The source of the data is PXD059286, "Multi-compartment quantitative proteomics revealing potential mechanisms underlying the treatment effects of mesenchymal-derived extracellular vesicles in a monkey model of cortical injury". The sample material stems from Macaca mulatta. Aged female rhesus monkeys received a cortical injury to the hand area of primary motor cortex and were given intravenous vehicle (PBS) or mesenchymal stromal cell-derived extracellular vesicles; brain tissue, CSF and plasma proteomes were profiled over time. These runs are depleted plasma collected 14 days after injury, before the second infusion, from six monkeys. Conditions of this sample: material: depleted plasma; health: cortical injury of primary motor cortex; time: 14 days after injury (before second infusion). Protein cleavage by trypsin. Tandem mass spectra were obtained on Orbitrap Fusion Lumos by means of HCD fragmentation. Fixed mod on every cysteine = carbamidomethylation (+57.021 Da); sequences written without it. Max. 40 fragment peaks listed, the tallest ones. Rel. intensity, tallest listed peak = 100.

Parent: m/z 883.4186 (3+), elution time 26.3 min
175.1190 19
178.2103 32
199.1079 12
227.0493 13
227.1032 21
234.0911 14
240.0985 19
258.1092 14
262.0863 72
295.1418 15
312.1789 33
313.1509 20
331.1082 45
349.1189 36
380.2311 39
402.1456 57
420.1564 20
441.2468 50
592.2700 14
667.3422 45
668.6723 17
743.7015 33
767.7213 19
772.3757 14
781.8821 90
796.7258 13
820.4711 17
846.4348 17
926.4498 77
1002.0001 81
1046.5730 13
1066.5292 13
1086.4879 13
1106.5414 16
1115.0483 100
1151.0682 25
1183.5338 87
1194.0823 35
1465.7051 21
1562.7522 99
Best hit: TCSAPEPSQKPPGKPCPGPAYEHR 0.99
PTMs: only the fixed ones | Elemental formula: C113H174N34O36S2 | Theoretical neutral mass: 2647.2271 Da | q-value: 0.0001 | Protein match: Properdin (CFP, F7CGG5) | Protein positions: 223-246 | Neutral mass: 2647.234 Da | Order not fixed by the main ion series: T1-C2, P7-K10, P12-K14, P17-G18, P19-E22
What each peak is: 175.1190: y1+; 199.1079: int(PE-CO); 227.1032: int(PE); 234.0911: a2+; 262.0863: b2+; 295.1418: int(PSQ-H2O); 312.1789: y2+; 313.1509: int(PSQ); 331.1082: b3-H2O+; 349.1189: b3+; 380.2311: int(KPPG); 402.1456: b4-H2O+; 420.1564: b4+; 441.2468: int(PSQK); 592.2700: b11++; 667.3422: int(PEPSQK); 772.3757: y6+; 781.8821: b15++; 926.4498: y8+; 1002.0001: y18++; 1066.5292: y19++; 1086.4879: b10+; 1106.5414: y20-NH3++; 1115.0483: y20++; 1183.5338: b11+; 1194.0823: y22++; 1465.7051: b14+; 1562.7522: b15+